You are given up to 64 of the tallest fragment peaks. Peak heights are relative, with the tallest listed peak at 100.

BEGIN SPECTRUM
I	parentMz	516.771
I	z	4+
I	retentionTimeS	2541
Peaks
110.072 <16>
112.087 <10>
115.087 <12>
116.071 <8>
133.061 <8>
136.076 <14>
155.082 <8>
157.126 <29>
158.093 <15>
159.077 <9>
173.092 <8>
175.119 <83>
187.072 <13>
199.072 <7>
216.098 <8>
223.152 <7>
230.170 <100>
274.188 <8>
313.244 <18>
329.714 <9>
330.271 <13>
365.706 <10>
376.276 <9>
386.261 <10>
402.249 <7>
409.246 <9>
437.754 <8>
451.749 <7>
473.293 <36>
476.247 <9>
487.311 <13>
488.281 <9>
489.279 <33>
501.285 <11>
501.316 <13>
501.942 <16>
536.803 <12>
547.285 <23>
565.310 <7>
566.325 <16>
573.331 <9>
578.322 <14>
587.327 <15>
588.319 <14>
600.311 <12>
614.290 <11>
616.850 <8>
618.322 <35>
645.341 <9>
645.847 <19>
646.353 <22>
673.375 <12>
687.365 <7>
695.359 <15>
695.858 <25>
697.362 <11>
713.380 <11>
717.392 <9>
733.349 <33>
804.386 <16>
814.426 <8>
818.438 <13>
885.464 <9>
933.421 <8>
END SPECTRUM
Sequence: DK[+229.1629]DGEK[+229.1629]EADESQVR - 0.99
Modifications: a TMT 6/10/11-plex tag on K2 and a TMT 6/10/11-plex tag on K6; Intensity explained: 49%; Bond coverage: 12 of 13; Observed mass: 2063.055 Da; Residues whose order the peaks leave open: D1-K2
Ion assignments:
* 175.119 = y1
* 274.188 = y2
* 402.249 = y3
* 489.279 = y4
* 618.322 = y5
* 733.349 = y6
* 804.386 = y7
* 933.421 = y8
* 645.847 = y9^2
* 473.293 = b2
* 588.319 = b3
* 645.341 = b4
* 566.325 = b6^2
* 158.093 = y1-NH3
* 600.311 = y5-H2O
* 673.375 = internal-GEK[+229.1629]E
* 112.087 = imm(R-NH3)
* 230.170 = tag ion
* 646.353 = y9^2 13C

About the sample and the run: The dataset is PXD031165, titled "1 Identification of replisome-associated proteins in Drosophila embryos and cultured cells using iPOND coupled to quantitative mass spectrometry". Sample source (organism): Drosophila melanogaster. Experimental condition: extract: iPOND streptavidin pull-down of EdU-labelled nascent chromatin; multiplexed conditions: EdU pulse and thymidine chase replicates. The digest was prepared with trypsin. Fragmented using HCD.